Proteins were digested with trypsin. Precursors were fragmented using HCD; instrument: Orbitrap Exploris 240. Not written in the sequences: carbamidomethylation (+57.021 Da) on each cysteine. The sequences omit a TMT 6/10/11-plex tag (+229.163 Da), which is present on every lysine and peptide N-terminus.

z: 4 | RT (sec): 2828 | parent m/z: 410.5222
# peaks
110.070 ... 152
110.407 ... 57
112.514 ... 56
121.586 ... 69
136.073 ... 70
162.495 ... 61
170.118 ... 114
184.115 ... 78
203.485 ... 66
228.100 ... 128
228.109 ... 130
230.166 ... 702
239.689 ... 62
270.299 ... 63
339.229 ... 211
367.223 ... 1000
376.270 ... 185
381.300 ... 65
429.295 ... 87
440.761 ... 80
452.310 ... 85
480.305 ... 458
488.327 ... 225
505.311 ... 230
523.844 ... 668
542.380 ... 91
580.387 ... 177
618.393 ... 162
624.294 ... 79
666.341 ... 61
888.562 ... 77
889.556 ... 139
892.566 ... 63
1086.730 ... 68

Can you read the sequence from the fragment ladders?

With m/z 410.5222 and charge 4+, the precursor has a neutral mass of 1638.060 Da.

We read the y series from the C-terminus, starting from water plus a proton (19.018):
y1 376.270: +357.252 = K(+229.16)
y2 505.311: +129.041 = E
y3 618.393: +113.082 = L/I
The whole peptide (MH+) lies 1020.67 above the last y ion, matching unidentified residues

b series, reading in from the N-terminus, initial value a proton (1.007):
b1 367.223: +366.216 = H with the terminal +229.16
b2 480.305: +113.082 = L/I

Given the precursor mass, the b ion at 480.305 and the y ion at 618.393 break bonds that are 541.38 apart: unidentified residues

Together the steps give HL[541.38]LEK, with each open stretch written as its mass. Each L may be isoleucine.

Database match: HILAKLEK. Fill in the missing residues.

LAK(+229.16) accounts for the 541.38 gap (calc. 541.379).
The peptide's calculated mass is 1638.080 Da.

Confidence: secure
Labelled peaks: y1+ = 376.270, y2+ = 505.311, y3+ = 618.393, y4++ = 488.327, y5++ = 523.844, y6++ = 580.387, b1+ = 367.223, b1++ = 184.115, b2+ = 480.305, a1+ = 339.229, a2+ = 452.310, internal AK = 429.295, internal LAK = 542.380, Imm-H = 110.070, intact tag = 230.166